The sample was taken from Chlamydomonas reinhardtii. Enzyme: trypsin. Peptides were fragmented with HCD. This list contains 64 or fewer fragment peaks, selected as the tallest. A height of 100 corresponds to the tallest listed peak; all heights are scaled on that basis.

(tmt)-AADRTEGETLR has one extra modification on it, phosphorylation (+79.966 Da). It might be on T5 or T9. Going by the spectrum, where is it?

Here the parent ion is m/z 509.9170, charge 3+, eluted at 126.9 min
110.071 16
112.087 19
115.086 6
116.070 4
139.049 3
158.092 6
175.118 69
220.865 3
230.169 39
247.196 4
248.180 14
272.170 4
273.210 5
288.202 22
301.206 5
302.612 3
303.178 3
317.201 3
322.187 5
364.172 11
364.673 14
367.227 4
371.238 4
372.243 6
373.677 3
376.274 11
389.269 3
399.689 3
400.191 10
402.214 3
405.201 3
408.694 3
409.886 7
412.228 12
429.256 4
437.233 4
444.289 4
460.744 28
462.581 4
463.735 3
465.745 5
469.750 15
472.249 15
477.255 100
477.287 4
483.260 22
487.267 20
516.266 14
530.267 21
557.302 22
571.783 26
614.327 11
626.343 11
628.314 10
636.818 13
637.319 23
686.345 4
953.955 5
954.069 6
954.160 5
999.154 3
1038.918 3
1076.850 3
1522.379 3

T9 bears the modification, and the peptide is (tmt)-AADRTEGET(ph)LR. b6(2+) at 437.233, b7(2+) at 465.745 and b8(2+) at 530.267: consistent with T9, not with T5.

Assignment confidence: 0.99
Peak identities: y1 = 175.118, y2 = 288.202, b1 = 301.206, b2 = 372.243, b3 = 487.267, b4(2+) = 322.187, b6(2+) = 437.233, b7(2+) = 465.745, b8(2+) = 530.267, y1-NH3 = 158.092, y3-H3PO4 = 371.238, y5-H3PO4 = 557.302, y6-H3PO4 = 686.345, y8-H3PO4(2+) = 472.249, b4-NH3 = 626.343, b9-H3PO4(2+) = 571.783, a1 = 273.210, parent-H3PO4(3+) = 477.255, imm(R-NH3) = 112.087, tag ion = 230.169